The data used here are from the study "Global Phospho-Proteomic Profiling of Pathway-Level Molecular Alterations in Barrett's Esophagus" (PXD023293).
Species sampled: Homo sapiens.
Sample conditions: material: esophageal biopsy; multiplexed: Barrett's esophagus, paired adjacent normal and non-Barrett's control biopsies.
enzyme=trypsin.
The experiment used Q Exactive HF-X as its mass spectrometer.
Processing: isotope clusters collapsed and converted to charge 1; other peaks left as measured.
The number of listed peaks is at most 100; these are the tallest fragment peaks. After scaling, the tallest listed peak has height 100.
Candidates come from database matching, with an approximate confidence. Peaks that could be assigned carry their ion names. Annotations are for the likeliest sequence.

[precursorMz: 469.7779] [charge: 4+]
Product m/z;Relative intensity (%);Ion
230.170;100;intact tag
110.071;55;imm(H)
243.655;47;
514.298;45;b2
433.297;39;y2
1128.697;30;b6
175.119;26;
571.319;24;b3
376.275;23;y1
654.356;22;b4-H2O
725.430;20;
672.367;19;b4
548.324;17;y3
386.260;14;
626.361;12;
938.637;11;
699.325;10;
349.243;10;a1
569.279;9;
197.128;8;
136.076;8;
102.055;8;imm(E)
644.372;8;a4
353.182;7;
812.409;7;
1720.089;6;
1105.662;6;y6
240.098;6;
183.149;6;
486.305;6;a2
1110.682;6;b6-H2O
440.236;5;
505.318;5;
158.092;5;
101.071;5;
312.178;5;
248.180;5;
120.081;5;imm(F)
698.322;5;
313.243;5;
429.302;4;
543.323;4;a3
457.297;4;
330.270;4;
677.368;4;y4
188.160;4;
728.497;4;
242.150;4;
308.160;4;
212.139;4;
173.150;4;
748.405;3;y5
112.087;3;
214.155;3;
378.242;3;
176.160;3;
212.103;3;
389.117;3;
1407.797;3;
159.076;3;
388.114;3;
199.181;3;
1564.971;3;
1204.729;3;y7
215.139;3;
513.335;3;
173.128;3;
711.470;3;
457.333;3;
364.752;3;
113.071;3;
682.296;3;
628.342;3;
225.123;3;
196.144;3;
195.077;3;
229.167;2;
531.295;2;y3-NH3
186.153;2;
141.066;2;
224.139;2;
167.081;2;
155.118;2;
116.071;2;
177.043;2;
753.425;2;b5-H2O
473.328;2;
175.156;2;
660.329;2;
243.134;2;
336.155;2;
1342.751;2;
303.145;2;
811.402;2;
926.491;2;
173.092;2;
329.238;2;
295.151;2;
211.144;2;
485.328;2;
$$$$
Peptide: (+229.16)-FHGTVK(+229.16)AEN(+0.98)GK(+229.16)
Conf.: confident, 99%
Modifications: a TMT 6/10/11-plex tag on the N-terminus, a TMT 6/10/11-plex tag on K6, deamidation on N9 and a TMT 6/10/11-plex tag on K11; Chemical formula: C76[13C]12H141N18[15N]3O23; Calculated mass: 1875.0823 Da; Share of listed intensity explained: 54%; From protein: Glyceraldehyde-3-phosphate dehydrogenase (GAPDH, P04406); Position in protein: 56-66; Protein's organism: Homo sapiens; Precursor neutral mass: 1875.082 Da; Residues whose order the peaks leave open: F1-H2